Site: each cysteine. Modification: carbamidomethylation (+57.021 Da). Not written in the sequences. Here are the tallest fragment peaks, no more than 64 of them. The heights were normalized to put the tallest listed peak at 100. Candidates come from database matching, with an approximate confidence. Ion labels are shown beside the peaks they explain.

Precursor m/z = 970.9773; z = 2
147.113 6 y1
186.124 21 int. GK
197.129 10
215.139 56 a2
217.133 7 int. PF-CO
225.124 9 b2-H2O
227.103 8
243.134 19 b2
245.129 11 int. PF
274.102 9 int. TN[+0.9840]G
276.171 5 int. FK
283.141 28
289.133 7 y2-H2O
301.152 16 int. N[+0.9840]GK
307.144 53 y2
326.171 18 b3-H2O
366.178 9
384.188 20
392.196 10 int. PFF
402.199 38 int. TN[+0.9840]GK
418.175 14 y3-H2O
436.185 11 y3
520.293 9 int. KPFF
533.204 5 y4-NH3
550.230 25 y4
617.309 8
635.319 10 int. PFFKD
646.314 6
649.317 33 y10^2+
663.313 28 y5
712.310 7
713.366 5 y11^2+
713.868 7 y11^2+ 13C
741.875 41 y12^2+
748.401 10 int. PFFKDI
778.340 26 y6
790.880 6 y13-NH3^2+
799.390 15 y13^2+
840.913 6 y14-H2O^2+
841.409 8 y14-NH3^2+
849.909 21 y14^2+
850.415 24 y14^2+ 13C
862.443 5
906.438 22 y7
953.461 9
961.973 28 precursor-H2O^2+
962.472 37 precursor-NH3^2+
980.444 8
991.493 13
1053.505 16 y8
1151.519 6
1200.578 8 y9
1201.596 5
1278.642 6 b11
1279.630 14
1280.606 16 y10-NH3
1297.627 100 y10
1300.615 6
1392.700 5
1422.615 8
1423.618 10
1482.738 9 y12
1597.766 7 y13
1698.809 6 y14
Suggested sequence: EITN[+0.9840]GKPFFKDINECK, probability 99%
PTMs: deamidation on N4; Elemental formula: C86H133N21O28S; Backbone bonds with an ion: 14 of 15; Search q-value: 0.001; Neutral mass: 1939.940 Da; Stretches of unproven order: E1-I2

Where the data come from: The sample was prepared from Sus scrofa domesticus. Decellularized porcine heart extracellular matrix (HEM) hydrogel, used as a scaffold for engineered human cardiac tissues, was profiled by bottom-up proteomics. The design tests reproducibility across production batches from one donor (A#1–A#3) and across different donor hearts (A, B, C). The protein sample was treated with trypsin for digestion. Spectra from Q Exactive HF, fragmentation method HCD.